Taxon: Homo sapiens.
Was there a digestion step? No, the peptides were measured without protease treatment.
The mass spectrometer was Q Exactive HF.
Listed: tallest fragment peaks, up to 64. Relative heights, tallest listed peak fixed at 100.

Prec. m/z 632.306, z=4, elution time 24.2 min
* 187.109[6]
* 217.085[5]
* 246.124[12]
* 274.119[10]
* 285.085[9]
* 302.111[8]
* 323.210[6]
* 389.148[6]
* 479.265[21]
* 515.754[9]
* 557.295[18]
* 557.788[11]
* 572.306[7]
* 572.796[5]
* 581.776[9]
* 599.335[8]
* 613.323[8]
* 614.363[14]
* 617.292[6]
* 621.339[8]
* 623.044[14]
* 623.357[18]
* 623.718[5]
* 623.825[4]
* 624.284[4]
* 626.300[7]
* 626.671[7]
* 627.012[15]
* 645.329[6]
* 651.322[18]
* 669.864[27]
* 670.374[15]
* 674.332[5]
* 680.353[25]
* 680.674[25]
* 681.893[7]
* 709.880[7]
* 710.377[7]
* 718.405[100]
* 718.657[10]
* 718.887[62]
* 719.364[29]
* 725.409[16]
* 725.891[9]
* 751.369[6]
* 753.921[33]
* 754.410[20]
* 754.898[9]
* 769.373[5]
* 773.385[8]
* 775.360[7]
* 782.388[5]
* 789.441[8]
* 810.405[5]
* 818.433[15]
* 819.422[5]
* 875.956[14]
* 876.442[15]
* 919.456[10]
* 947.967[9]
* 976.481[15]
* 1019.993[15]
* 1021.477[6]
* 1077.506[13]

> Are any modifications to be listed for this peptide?
No modifications to list.

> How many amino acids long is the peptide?
Number of residues: 24.

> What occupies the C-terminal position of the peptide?
It is arginine (R).

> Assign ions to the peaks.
{"y7": 773.385, "y10^2 +PSR": 557.295, "y11^2 +K": 621.339, "y12^2 +P": 669.864, "y13^2 +P": 718.405, "y13^3": 479.265, "y14^2 +A": 753.921, "y15^2 +E": 818.433, "y16^2 +D": 875.956, "y17^2 +S": 919.456, "y17^3": 613.323, "y18^2 +G": 947.967, "y19^2 +G": 976.481, "y19^3": 651.322, "y20^2 +S": 1019.993, "y21^2 +D": 1077.506, "b2 +VS": 187.109, "y13-17^2": 709.880, "SW-28 internal": 246.124, "SW internal": 274.119, "WD internal": 302.111, "y13-17^2 13C": 710.377}

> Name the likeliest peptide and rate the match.
VSWDSGGSDEAPPKPSRPGYPSPR, firm

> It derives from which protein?
Focal adhesion kinase 1 (PTK2, Q05397), residues 701 to 724.

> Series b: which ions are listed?
b2.

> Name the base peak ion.
Assignment for m/z 718.405: y13^2, i.e. the last 13 residues (PPKPSRPGYPSPR), charge 2+.